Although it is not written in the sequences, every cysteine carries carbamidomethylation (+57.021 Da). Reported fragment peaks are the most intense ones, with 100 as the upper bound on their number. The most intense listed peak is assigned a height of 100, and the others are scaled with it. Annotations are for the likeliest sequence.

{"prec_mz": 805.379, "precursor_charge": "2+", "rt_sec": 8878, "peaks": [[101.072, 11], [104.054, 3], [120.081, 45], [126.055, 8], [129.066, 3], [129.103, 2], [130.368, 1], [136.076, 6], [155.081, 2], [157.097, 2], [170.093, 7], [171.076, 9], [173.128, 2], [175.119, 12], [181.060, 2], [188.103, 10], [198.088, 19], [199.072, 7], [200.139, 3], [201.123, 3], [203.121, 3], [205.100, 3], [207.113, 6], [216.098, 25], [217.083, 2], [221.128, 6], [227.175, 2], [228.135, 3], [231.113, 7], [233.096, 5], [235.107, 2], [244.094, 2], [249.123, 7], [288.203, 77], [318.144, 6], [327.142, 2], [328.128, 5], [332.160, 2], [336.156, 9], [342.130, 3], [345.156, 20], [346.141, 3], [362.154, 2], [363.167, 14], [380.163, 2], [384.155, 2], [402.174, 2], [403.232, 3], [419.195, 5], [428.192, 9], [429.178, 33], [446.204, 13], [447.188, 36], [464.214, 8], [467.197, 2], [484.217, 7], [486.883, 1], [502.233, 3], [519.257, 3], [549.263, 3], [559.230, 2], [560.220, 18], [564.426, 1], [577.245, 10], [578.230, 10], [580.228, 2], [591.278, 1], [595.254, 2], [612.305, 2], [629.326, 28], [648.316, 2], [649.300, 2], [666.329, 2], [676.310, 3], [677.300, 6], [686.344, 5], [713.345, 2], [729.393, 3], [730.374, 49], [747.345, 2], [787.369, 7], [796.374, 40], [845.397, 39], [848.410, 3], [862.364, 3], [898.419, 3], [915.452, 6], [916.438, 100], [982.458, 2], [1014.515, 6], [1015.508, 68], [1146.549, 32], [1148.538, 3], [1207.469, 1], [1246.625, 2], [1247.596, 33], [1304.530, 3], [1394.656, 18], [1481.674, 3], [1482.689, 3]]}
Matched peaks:
- a1, 101.072
- imm. M, 104.054
- imm. F, 120.081
- y1, 175.119
- a2, 188.103
- b2-H2O, 198.088
- b2-NH3, 199.072
- internal TM-CO, 205.100
- internal SF-CO, 207.113
- b2, 216.098
- internal DT, 217.083
- internal FT-CO, 221.128
- internal FT-H2O, 231.113
- internal TM, 233.096
- internal SF, 235.107
- internal FT, 249.123
- y2, 288.203
- internal SFT-H2O, 318.144
- internal SFT, 336.156
- internal PEN[Deamidated], 342.130
- b3-H2O, 345.156
- b3-NH3, 346.141
- internal FTM-H2O, 362.154
- b3, 363.167
- internal FTM, 380.163
- y3, 403.232
- b4-H2O, 446.204
- b4-NH3, 447.188
- b4, 464.214
- internal SFTM, 467.197
- b5-H2O, 577.245
- b5-NH3, 578.230
- b5, 595.254
- y5-NH3, 612.305
- y5, 629.326
- b6-H2O, 676.310
- b6-NH3, 677.300
- y6-NH3, 713.345
- y6, 730.374
- b7-H2O, 747.345
- precursor-H2O^2, 796.374
- y7, 845.397
- y8-H2O, 898.419
- y8, 916.438
- y9, 1015.508
- y10, 1146.549
- y11, 1247.596
- y12, 1394.656
Possible identities:
* QSFTMVADTPEN[Deamidated]LR (confidence 0.99)
Share of listed intensity explained: 79%
Backbone bonds with an ion: 11 of 13
Species: Homo sapiens
Measured neutral mass: 1608.743 Da

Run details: Sample: Homo sapiens. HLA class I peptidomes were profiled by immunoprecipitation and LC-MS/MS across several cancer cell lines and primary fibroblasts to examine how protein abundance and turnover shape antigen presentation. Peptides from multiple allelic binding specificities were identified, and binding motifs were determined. Sample details: material: cells; extract: HLA class I bound peptides (immunoprecipitation); fraction: SCX fraction 1. Fragmentation | HCD.